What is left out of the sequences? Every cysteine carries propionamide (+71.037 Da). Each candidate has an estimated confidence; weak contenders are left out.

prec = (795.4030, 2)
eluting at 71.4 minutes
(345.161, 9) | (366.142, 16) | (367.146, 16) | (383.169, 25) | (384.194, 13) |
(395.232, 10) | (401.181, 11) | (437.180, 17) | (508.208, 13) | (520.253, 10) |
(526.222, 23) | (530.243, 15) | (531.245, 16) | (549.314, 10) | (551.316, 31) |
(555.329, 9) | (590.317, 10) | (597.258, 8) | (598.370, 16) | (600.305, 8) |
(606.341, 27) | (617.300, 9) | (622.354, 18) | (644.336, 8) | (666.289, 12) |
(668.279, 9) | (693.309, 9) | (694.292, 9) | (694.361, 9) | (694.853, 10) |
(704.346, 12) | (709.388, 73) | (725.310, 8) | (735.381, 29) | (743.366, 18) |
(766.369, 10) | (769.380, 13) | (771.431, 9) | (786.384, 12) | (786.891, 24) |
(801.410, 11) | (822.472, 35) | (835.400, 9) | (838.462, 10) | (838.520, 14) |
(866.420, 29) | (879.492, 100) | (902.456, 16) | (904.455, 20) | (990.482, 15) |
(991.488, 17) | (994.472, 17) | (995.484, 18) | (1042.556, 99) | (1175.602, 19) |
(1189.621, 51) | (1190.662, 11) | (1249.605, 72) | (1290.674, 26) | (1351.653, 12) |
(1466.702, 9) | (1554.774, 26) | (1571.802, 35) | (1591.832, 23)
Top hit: ANNTFYGLSAGVFTK
Probability correct: 0.99
Competing matches: none in contention
PTMs: none
Elemental formula: C73H108N18O22
Precursor mass error: +1.8 ppm
Organism: Homo sapiens
Neutral mass: 1588.791 Da
Assigned peaks: b4-H2O = 383.17; y3 = 395.23; b4 = 401.18; y5 = 551.32; y6 = 622.35; y7 = 709.39; p-NH3(2+) = 786.89; y8 = 822.47; y9 = 879.49; y10 = 1042.56; y11 = 1189.62; y12 = 1290.67

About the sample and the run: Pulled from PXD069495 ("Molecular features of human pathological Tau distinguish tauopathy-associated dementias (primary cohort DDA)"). The analysed material came from Homo sapiens. Conditions of this sample: material: cerebral cortex; clinical group: Alzheimer disease; extract: sarkosyl-insoluble fraction. The proteins had been digested by trypsin. Measurements were performed with timsTOF Pro as the instrument.